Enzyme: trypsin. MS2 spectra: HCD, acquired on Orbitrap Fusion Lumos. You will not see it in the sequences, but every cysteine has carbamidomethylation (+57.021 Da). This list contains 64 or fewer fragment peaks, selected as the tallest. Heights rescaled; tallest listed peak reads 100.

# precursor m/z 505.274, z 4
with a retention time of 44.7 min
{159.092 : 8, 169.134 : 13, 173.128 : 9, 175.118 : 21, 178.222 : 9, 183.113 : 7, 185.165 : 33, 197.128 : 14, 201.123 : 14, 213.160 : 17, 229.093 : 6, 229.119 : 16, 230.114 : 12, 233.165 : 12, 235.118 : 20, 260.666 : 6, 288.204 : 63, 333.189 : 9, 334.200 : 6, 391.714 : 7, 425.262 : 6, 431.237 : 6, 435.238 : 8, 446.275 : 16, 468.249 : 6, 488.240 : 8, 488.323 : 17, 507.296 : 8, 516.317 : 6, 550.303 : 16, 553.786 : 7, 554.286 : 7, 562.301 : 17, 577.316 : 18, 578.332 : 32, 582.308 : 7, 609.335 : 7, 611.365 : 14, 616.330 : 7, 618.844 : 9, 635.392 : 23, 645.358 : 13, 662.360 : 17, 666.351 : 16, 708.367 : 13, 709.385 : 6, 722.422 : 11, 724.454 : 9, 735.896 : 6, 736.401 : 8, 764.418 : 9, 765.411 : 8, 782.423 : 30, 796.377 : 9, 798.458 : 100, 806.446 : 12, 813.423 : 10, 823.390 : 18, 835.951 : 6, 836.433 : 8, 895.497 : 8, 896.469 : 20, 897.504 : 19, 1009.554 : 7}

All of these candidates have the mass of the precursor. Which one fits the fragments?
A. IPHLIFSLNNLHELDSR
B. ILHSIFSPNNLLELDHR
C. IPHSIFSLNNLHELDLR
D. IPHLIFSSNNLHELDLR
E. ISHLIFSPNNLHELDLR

IPHSIFSLNNLHELDLR (C).

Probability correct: 99%
Assignments:
  175.118 y1
  288.204 y2
  391.714 b7^2
  435.238 b4
  516.317 y4
  553.786 b10-17^2
  554.286 b10-17^2+i
  562.301 b10^2
  582.308 int. PHSIF
  618.844 b11^2
  645.358 y5
  662.360 y11^2
  735.896 y12^2
  736.401 y12^2+i
  764.418 b7-18
  782.423 b7
  835.951 y14^2
  895.497 b8
  1009.554 b9